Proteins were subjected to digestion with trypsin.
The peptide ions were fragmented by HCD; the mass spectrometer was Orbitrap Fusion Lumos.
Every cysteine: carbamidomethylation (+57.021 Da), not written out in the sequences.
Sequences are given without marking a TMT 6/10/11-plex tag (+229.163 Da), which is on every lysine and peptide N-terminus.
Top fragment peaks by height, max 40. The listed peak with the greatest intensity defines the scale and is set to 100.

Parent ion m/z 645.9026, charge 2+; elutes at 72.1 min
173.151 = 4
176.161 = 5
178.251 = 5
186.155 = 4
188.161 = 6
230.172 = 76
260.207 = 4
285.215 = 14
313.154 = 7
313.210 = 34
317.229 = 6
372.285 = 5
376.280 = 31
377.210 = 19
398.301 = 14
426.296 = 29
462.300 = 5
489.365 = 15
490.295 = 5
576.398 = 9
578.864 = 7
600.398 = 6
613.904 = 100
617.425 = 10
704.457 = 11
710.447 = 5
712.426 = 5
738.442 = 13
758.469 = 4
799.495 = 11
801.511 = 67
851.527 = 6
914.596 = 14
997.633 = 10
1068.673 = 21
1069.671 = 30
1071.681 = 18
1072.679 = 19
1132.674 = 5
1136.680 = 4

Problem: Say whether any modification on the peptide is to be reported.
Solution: Yes, the peptide has oxidation on M1.

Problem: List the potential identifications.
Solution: {"M(ox)LPSQIK": 0.99}

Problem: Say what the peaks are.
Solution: whole tag = 230.172, internal PSQ = 313.154, y1 = 376.280, b1 = 377.210, b2-CH4SO = 426.296, a2 = 462.300, y2 = 489.365, b2 = 490.295, y3-NH3 = 600.398, p-CH4SO 2+ = 613.904, y3 = 617.425, y4 = 704.457, b5-CH4SO = 738.442, y5 = 801.511, b6-CH4SO = 851.527, y6 = 914.596

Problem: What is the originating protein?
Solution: Threonine--tRNA ligase (thrS, B8FZH0), residues 388 to 394.

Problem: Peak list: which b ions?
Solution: b1 and b2.

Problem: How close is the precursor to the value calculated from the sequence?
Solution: Calculated m/z: 645.8964; error: +9.6 ppm.